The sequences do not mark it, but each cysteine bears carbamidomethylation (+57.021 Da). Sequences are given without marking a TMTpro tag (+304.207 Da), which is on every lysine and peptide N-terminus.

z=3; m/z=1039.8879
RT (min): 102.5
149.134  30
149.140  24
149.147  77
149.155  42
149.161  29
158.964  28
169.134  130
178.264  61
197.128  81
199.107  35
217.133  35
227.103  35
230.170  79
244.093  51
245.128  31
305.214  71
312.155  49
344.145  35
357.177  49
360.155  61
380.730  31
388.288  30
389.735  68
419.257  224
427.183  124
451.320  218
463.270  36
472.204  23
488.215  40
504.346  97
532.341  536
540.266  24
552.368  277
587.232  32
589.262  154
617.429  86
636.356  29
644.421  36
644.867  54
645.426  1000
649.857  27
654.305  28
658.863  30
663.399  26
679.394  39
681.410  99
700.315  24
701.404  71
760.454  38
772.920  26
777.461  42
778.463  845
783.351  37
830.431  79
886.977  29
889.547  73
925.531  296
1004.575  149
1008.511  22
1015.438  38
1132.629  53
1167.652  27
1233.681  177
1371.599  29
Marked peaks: 451.320 y1, 552.368 y2, 681.410 y3, 778.463 y4, 389.735 y4^2+, 925.531 y5, 463.270 y5^2+, 1167.652 y7, 419.257 b1, 532.341 b2, 645.426 b3, 889.547 b5, 1004.575 b6, 1132.629 b7, 663.399 y3-H2O, 760.454 y4-H2O, 380.730 y4-H2O^2+, 504.346 a2, 617.429 a3, 199.107 internal PE-CO, 217.133 internal PF-CO, 227.103 internal PE, 244.093 internal DQ, 245.128 internal PF, 344.145 internal IDD, 357.177 internal LNE, 360.155 internal PFD, 472.204 internal DLNE, 488.215 internal PFDQ, 305.214 tag ion
Peptide call: NIIPFDQM[Oxidation]TIDDLNEIFPETK (prob. 99%)
PTMs: oxidation on M8 | Error: +5.8 ppm | Share of listed intensity explained: 72% | Bond coverage: 12 of 20 | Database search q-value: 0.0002 | Protein's organism: Mus musculus | Neutral mass: 3116.642 Da | Order not fixed by the main ion series: P4-F5, M8-N14, E15-I16

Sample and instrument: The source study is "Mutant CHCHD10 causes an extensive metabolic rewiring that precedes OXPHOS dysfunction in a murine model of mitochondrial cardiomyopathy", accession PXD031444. Material from Mus musculus was analysed. Recorded for this sample: material: heart. Proteins were subjected to digestion with trypsin. Note that the data were acquired on Orbitrap Fusion Lumos with HCD fragmentation.